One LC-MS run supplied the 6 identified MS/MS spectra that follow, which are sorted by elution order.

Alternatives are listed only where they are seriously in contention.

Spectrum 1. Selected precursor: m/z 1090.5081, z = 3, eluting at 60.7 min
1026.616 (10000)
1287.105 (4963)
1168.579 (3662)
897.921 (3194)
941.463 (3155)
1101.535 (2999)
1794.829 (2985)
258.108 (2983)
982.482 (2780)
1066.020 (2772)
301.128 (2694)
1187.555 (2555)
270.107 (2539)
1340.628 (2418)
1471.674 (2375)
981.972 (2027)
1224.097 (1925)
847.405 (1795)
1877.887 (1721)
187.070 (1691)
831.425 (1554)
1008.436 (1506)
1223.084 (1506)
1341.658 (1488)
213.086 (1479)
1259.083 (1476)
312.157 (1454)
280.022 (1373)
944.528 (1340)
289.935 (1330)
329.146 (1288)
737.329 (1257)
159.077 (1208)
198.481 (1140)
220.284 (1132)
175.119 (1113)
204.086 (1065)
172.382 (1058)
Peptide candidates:
1. DAAAGPDVGAAGDAPAPAPNKDGDAGVGSGHWELR - 90%
Modified residues: none; Precursor mass error: -3.3 ppm; Intensity explained: 57%; From protein: Diacylglycerol O-acyltransferase 1 (DGAT1, O75907); Neutral mass: 3268.502 Da
Fragment matches: a2 at 159.077, y1 at 175.119, b2 at 187.070, int(PD) at 213.086, b3 at 258.108, int(GPD) at 270.107, int(PDV) at 312.157, b4 at 329.146, y17++ at 897.921, y8 at 941.463, y19++ at 981.972, y19++ M+1 at 982.482, y21++ at 1066.020, y22++ at 1101.535, y11 at 1168.579, y24++ at 1187.555, y25++ at 1223.084, y27++ at 1287.105, y13 at 1340.628, y17 at 1794.829

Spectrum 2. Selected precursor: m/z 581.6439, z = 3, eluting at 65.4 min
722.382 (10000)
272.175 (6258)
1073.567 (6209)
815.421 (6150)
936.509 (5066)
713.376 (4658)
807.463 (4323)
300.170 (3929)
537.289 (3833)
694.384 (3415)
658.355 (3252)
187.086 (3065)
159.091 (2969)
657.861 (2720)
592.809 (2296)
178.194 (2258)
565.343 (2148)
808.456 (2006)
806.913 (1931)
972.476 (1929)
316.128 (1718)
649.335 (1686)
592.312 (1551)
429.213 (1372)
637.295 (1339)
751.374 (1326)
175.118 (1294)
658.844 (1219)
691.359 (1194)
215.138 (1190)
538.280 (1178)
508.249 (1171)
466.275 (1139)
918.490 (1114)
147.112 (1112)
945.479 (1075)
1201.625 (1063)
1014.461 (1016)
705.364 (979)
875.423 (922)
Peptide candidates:
1. LWELQHEIEVYRK - 99%
Modified residues: none; Precursor mass error: -3.0 ppm; Intensity explained: 74%; From protein: Fatty-acid amide hydrolase 1 (FAAH, O00519); Neutral mass: 1741.910 Da
Fragment matches: y1 at 147.112, Imm-W at 159.091, a2 at 272.175, b2 at 300.170, int(WE) at 316.128, b3 at 429.213, y3 at 466.275, int(ELQH) at 508.249, y8++ at 537.289, y4 at 565.343, y9-H2O++ at 592.312, y9-NH3++ at 592.809, y10++ at 657.861, y5 at 694.384, y11-H2O++ at 713.376, y11++ at 722.382, y12-NH3++ at 806.913, y6 at 807.463, y12++ at 815.421, y7-H2O at 918.490, y7 at 936.509, y8 at 1073.567, y9 at 1201.625

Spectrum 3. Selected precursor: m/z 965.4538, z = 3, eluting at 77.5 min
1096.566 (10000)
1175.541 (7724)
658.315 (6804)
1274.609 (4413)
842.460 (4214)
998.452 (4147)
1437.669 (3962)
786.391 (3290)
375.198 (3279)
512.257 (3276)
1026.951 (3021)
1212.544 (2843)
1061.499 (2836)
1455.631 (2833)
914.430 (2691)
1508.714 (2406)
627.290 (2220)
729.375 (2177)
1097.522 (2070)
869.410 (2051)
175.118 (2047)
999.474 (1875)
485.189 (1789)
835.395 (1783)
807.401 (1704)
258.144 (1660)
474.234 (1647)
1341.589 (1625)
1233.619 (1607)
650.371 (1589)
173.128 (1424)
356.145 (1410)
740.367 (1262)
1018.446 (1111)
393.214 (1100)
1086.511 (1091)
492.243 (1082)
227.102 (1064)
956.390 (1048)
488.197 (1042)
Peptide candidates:
1. LTQKEEIPEEELNEDVEEIDHAER - 99%
Modified residues: none; Precursor mass error: -2.4 ppm; Intensity explained: 37%; From protein: Plasma membrane calcium-transporting ATPase 2 (ATP2B2, Q01814); Neutral mass: 2893.340 Da
Fragment matches: y1 at 175.118, int(PEE) at 356.145, y3 at 375.198, int(PEEE) at 485.189, y4 at 512.257, b6 at 729.375, y6 at 740.367, b7 at 842.460, y7 at 869.410, y8 at 998.452, y17-NH3++ at 1018.446, y17++ at 1026.951, y9 at 1097.522, y10 at 1212.544, y11 at 1341.589, y12 at 1455.631

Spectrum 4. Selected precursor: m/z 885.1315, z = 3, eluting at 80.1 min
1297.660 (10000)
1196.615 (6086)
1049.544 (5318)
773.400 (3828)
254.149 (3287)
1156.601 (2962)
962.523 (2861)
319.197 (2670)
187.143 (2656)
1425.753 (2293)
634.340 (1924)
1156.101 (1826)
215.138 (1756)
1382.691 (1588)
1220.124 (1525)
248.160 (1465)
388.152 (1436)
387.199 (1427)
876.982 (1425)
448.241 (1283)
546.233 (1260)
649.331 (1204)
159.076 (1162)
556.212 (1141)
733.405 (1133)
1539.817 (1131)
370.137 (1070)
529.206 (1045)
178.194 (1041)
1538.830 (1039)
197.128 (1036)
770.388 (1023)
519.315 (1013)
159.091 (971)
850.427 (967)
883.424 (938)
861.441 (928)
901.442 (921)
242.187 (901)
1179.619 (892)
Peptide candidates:
1. LTGAGGGGC[Carbamidomethyl]GITLLKPGLEQPEVEATK - 90%
Modified residues: carbamidomethylation on C9; Precursor mass error: -2.5 ppm; Intensity explained: 54%; From protein: Mevalonate kinase (MVK, Q03426); Neutral mass: 2652.373 Da
Fragment matches: int(TG) at 159.076, a2 at 187.143, b2-H2O at 197.128, b2 at 215.138, int(LK) at 242.187, y2 at 248.160, b3-H2O at 254.149, y3 at 319.197, y7++ at 387.199, y4 at 448.241, y12++ at 649.331, y7 at 773.400, y23++ at 1156.101, y23++ M+1 at 1156.601, y25++ at 1220.124, y12 at 1297.660, y13 at 1425.753, y14 at 1538.830
Probably mixed in: GENSWFSTQVDTVATK, charge 2, m/z 885.42; its peaks: y5 at 519.315, y6 at 634.340, y7 at 733.405, y10 at 1049.544, y11 at 1196.615, y12 at 1382.691

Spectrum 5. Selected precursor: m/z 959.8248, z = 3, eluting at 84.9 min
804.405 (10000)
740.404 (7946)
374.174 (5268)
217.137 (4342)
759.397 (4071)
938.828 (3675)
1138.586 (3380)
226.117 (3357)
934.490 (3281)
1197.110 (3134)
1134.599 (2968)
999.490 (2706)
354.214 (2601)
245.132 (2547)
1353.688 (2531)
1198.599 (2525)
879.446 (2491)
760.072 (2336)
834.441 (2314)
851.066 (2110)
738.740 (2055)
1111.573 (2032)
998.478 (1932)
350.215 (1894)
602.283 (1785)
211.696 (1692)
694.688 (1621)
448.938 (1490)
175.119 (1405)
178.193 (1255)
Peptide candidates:
1. MLEIDPQKVNINGGAVSLGHPIGM[Oxidation]SGAR - 90%
Modified residues: oxidation on M24; Precursor mass error: -3.9 ppm; Intensity explained: 57%; From protein: Acetyl-CoA acetyltransferase, mitochondrial (ACAT1, P24752); Neutral mass: 2876.453 Da
Fragment matches: y1 at 175.119, a2 at 217.137, b2 at 245.132, int(PQK) at 354.214, b3 at 374.174, b5 at 602.283, y8-CH4SO at 740.404, y8 at 804.405, y10-CH4SO at 934.490, y10 at 998.478, y11 at 1111.573, y12-CH4SO at 1134.599, y23++ at 1138.586, y12 at 1198.599

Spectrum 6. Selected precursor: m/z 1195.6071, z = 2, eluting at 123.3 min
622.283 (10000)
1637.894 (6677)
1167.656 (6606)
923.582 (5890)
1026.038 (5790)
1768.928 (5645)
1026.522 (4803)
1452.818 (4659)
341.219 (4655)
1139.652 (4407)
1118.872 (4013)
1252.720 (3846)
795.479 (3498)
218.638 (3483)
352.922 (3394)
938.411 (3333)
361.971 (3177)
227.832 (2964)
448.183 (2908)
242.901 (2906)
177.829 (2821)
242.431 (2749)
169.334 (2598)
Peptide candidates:
1. [Gln->pyro-Glu]-QDLPNAMNAAEITDKLGLHSLR - 90%
Modified residues: cyclisation to pyroglutamate on the N-terminus; Precursor mass error: -2.7 ppm; Intensity explained: 53%; Neutral mass: 2389.200 Da
Fragment matches: b6 at 622.283, y7 at 795.479, y8 at 923.582, b9 at 938.411, y19++ at 1026.038, y10 at 1139.652, y11 at 1252.720, y13 at 1452.818, y15 at 1637.894, y16 at 1768.928

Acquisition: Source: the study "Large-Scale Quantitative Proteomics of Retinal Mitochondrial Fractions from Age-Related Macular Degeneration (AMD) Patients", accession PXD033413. Derived from Homo sapiens. The sample: material: retinal pigment epithelium, organelle-enriched fraction; clinical group: early AMD (Minnesota Grading System stage 2). Peptides were generated by digestion with trypsin. Which instrument? Orbitrap Fusion Lumos.